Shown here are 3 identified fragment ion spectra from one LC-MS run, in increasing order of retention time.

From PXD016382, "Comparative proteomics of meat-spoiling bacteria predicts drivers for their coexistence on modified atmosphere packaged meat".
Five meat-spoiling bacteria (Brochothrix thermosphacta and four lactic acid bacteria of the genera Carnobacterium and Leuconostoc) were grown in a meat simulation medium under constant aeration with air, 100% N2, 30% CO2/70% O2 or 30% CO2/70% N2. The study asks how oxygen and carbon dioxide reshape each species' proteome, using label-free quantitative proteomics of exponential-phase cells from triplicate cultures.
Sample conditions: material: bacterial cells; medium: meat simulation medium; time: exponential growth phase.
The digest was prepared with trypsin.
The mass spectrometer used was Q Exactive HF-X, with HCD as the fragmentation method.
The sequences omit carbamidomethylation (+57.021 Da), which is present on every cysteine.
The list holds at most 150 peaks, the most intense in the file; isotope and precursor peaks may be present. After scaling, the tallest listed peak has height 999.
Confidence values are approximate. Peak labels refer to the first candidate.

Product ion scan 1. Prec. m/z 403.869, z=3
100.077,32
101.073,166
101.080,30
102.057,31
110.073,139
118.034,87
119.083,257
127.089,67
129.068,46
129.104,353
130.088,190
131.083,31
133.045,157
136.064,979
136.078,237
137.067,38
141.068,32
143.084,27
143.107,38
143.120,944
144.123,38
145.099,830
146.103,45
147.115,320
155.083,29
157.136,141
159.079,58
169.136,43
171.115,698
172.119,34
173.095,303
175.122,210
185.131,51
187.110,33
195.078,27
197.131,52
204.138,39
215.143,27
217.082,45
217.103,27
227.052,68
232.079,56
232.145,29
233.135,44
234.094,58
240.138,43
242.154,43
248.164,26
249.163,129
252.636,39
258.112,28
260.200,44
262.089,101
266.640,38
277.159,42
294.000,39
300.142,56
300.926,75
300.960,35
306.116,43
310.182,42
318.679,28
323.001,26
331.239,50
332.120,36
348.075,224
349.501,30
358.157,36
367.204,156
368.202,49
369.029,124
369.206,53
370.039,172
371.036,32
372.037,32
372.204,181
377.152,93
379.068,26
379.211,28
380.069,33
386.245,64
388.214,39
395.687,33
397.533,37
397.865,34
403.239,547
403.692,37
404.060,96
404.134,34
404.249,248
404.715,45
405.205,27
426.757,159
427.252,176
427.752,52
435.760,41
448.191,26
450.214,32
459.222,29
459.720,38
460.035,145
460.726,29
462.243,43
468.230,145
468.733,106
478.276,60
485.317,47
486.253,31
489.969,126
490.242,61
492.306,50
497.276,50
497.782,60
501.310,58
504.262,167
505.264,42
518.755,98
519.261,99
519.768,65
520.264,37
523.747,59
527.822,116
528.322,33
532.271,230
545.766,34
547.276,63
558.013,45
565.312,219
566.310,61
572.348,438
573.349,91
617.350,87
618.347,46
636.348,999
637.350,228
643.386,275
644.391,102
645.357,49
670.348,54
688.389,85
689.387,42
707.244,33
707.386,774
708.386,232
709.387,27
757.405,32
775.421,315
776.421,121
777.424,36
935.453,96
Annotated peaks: 147.115 (y1) | 310.182 (y2) | 367.204 (y3) | 504.262 (y4) | 252.636 (y4++) | 617.350 (y5) | 688.389 (y6) | 775.421 (y7) | 388.214 (y7++) | 935.453 (y8) | 468.230 (y8++) | 518.755 (y9++) | 173.095 (b2) | 450.214 (b9++) | 129.104 (y1-H2O) | 130.088 (y1-NH3) | 486.253 (y4-H2O) | 757.405 (y7-H2O) | 379.211 (y7-H2O++) | 459.222 (y8-H2O++) | 459.720 (y8-NH3++) | 545.766 (y10-NH3++) | 155.083 (b2-H2O) | 145.099 (a2) | 397.533 (precursor-H2O+++) | 358.157 (int. HGY) | 110.073 (imm. H) | 133.045 (imm. C(cam)) | 136.078 (imm. Y) | 146.103 (a2 isotope) | 397.865 (precursor-H2O+++ isotope) | 468.733 (y8++ isotope) | 505.264 (y4 isotope) | 519.261 (y9++ isotope) | 519.768 (y9++ 2nd isotope) | 689.387 (y6 isotope) | 776.421 (y7 isotope) | 777.424 (y7 2nd isotope)
Sequences that fit: {"TATCSALHGYK isolated at M+1": 0.99}
PTMs: only the fixed ones

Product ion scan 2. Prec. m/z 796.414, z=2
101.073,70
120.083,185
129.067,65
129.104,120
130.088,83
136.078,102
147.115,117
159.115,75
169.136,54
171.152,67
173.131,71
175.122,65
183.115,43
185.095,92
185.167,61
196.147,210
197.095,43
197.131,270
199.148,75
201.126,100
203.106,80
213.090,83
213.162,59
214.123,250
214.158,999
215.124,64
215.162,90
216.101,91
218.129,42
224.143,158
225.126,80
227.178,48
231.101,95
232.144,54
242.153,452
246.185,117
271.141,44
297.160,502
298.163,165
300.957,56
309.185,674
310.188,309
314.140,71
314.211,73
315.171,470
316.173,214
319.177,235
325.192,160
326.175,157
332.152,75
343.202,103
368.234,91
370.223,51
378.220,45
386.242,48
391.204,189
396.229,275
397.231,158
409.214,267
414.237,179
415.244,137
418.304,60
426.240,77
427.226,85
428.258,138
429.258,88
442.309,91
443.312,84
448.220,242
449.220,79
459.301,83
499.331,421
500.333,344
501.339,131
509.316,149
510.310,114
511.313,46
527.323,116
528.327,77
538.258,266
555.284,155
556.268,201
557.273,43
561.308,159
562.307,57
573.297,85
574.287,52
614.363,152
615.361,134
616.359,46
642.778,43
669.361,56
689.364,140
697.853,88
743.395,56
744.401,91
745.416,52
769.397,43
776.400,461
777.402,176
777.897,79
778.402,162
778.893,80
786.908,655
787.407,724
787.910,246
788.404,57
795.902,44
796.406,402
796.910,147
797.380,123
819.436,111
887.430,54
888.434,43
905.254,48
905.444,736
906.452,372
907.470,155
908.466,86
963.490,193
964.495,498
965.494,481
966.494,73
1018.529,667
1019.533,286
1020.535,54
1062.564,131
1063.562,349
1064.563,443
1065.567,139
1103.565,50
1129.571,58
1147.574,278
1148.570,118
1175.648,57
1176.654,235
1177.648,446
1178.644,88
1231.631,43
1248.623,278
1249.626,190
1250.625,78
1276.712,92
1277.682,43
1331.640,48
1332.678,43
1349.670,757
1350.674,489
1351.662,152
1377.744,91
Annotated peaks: 175.122 (y1) | 232.144 (y2) | 319.177 (y3) | 448.220 (y4) | 561.308 (y5) | 689.364 (y6) | 776.400 (y7) | 905.444 (y8) | 1018.529 (y9) | 1147.574 (y10) | 574.287 (y10++) | 1248.623 (y11) | 1349.670 (y12) | 242.153 (b2) | 343.202 (b3) | 573.297 (b5) | 887.430 (y8-H2O) | 1129.571 (y10-H2O) | 224.143 (b2-H2O) | 225.126 (b2-NH3) | 325.192 (b3-H2O) | 326.175 (b3-NH3) | 426.240 (b4-H2O) | 427.226 (b4-NH3) | 555.284 (b5-H2O) | 556.268 (b5-NH3) | 669.361 (b6-NH3) | 101.073 (a1) | 214.158 (a2) | 786.908 (precursor-H2O++) | 787.407 (precursor-NH3++) | 185.095 (int. TT-H2O) | 203.106 (int. TT) | 213.090 (int. TE-H2O) | 216.101 (int. SQ) | 231.101 (int. TE) | 314.140 (int. TTE-H2O) | 332.152 (int. TTE) | 215.162 (a2 isotope) | 449.220 (y4 isotope) | 557.273 (b5-NH3 isotope) | 562.307 (y5 isotope) | 777.402 (y7 isotope) | 778.402 (y7 2nd isotope) | 787.910 (precursor-NH3++ isotope) | 888.434 (y8-H2O isotope) | 906.452 (y8 isotope) | 1019.533 (y9 isotope) | 1020.535 (y9 2nd isotope) | 1148.570 (y10 isotope) | 1249.626 (y11 isotope) | 1250.625 (y11 2nd isotope) | 1350.674 (y12 isotope)
Sequences that fit: {"QITTEIESQIESGR isolated at M+1": 0.99}
PTMs: none

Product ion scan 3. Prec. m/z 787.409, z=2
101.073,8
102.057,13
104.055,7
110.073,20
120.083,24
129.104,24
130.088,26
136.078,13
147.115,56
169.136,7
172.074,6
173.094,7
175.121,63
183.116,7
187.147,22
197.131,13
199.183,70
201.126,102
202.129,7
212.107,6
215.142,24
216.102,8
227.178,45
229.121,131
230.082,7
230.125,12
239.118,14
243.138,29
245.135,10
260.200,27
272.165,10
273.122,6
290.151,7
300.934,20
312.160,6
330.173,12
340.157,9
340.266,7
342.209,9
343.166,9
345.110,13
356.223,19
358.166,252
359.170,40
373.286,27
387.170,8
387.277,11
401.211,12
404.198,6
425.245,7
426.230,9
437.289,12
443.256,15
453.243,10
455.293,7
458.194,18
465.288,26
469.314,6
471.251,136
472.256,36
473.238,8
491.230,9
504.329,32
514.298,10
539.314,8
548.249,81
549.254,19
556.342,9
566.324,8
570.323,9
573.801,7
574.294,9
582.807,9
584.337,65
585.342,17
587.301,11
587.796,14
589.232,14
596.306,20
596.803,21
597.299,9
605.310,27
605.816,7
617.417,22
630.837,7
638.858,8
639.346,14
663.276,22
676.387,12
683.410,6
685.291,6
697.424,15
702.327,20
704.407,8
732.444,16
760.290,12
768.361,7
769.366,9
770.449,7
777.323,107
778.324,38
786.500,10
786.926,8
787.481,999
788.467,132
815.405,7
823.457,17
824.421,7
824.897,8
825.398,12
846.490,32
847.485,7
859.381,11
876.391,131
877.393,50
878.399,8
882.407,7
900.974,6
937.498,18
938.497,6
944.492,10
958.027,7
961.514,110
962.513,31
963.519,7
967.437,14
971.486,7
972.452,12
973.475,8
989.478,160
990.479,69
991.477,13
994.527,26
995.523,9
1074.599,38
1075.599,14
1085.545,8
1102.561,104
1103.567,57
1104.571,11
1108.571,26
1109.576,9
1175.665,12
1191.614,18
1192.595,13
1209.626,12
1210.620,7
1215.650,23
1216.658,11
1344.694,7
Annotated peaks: 175.121 (y1) | 290.151 (y2) | 404.198 (y3) | 491.230 (y4) | 548.249 (y5) | 663.276 (y6) | 777.323 (y7) | 876.391 (y8) | 989.478 (y9) | 1102.561 (y10) | 1215.650 (y11) | 1344.694 (y12) | 229.121 (b2) | 358.166 (b3) | 471.251 (b4) | 584.337 (b5) | 697.424 (b6) | 273.122 (y2-NH3) | 387.170 (y3-NH3) | 760.290 (y7-NH3) | 972.452 (y9-NH3) | 1085.545 (y10-NH3) | 340.157 (b3-H2O) | 453.243 (b4-H2O) | 566.324 (b5-H2O) | 201.126 (a2) | 330.173 (a3) | 443.256 (a4) | 556.342 (a5) | 199.183 (int. II-CO) | 215.142 (int. LE-CO) | 227.178 (int. II) | 230.082 (int. ND) | 243.138 (int. LE) | 340.266 (int. IIL) | 356.223 (int. LEI) | 102.057 (imm. E) | 202.129 (a2 isotope) | 230.125 (b2 isotope) | 359.170 (b3 isotope) | 472.256 (b4 isotope) | 549.254 (y5 isotope) | 585.342 (b5 isotope) | 778.324 (y7 isotope) | 877.393 (y8 isotope) | 878.399 (y8 2nd isotope) | 990.479 (y9 isotope) | 991.477 (y9 2nd isotope) | 1103.567 (y10 isotope) | 1104.571 (y10 2nd isotope) | 1216.658 (y11 isotope)
Sequences that fit: {"DLEIILVNDGSNDR isolated at M+1": 0.99}
PTMs: none